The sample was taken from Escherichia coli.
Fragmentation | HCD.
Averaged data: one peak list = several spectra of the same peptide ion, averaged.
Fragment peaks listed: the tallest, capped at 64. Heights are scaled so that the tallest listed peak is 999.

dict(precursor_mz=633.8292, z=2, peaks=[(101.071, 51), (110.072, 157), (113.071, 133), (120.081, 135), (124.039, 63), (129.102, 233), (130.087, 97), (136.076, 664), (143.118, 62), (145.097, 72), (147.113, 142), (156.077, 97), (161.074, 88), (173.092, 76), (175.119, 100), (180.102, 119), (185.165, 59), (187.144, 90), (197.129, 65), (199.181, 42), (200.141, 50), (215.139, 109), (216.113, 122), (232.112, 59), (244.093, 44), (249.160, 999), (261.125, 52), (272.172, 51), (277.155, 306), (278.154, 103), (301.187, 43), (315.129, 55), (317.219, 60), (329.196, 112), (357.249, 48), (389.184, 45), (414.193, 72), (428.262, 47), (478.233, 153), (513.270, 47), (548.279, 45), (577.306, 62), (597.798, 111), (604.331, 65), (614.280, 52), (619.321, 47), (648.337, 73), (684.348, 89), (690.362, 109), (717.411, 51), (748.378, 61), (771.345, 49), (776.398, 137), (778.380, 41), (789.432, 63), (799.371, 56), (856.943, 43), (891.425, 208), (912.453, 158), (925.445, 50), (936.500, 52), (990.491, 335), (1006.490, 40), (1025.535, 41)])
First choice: TASAFVAAAC[Carbamidomethyl]GLK
Match probability: 98%
Modifications: carbamidomethylation on C10; Formula: C55H91N15O17S; Calculated mass: 1265.6438 Da; Bonds covered: 7 of 12; Residues whose order the peaks leave open: T1-A2, S3-A4, A8-C10, G11-L12
Ions assigned: {"120.081": "F immonium", "129.102": "y1-H2O", "130.087": "y1-NH3", "145.097": "a2", "147.113": "y1", "173.092": "b2", "317.219": "y3", "478.233": "b5", "577.306": "b6", "619.321": "y6", "648.337": "b7", "690.362": "y7", "789.432": "y8", "936.500": "y9"}
Further peaks fit a co-eluting peptide: YIVDGAAVAEMK, charge 2, m/z 633.82; its peaks: b2 277.155, y2 278.154, b5 548.279, y8 776.398, y9 891.425, y10 990.491